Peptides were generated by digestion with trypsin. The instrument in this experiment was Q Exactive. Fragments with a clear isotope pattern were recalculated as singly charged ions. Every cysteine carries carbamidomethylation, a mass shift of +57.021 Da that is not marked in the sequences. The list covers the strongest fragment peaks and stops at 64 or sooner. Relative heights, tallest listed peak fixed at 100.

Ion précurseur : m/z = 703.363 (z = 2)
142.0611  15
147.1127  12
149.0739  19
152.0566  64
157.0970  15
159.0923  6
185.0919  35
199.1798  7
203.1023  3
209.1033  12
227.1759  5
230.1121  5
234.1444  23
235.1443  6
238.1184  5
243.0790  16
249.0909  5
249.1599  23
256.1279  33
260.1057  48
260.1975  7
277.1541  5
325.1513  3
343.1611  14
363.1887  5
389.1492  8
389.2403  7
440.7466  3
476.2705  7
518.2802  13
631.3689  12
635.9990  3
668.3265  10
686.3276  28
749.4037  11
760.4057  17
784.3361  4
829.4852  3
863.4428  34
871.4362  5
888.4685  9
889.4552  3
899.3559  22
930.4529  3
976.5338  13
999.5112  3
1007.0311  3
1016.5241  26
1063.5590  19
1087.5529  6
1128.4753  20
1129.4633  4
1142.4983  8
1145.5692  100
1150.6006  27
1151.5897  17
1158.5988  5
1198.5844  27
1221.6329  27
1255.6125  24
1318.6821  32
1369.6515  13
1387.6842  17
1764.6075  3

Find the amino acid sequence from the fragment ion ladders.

The precursor sits at m/z 703.363 with charge 2+, so the neutral mass is 1404.711 Da.

The y series is read from the C-terminus and starts from water plus a proton (19.018):
y1 147.1127: +128.0949 = K
y2 234.1444: +87.0317 = S
y3 363.1887: +129.0443 = E
y4 476.2705: +113.0818 = L/I
y(n) 749.4037: +273.1332 = possibly C(+57.02) + L/I
y(n) 863.4428: +114.0391 = N
y(n) 976.5338: +113.0910 = L/I
y(n) 1063.5590: +87.0252 = S
y(n) 1150.6006: +87.0416 = S
y(n) 1221.6329: +71.0323 = A
y(n) 1318.6821: +97.0492 = P
End of the y ladder to MH+: 87.04 = S

We read the b series from the N-terminus, starting from a proton (1.007):
b2 185.0919: +184.0846 = possibly P + S
b3 256.1279: +71.0360 = A
b4 343.1611: +87.0332 = S
b(n) 930.4529: +587.2918 = a gap, not read here

That gives SPASSLN[273.1332]LESK; these steps do not settle the rest. L is written for L/I.

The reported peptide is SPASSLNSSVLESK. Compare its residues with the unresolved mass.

273.1332 Da is SSV, whose residues add up to 273.132.
Calculated mass 1404.710 Da; observed 1404.711 Da.

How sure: confident, 99%
Peak assignments: 185.0919 b2+ | 863.4428 y8+ | 256.1279 b3+ | 1318.6821 y13+ | 1221.6329 y12+ | 1150.6006 y11+ | 234.1444 y2+ | 1063.5590 y10+ | 157.0970 a2+ | 343.1611 b4+ | 976.5338 y9+ | 147.1127 y1+ | 749.4037 y7+ | 476.2705 y4+ | 238.1184 b3-H2O+ | 363.1887 y3+ | 930.4529 b10+ | 325.1513 b4-H2O+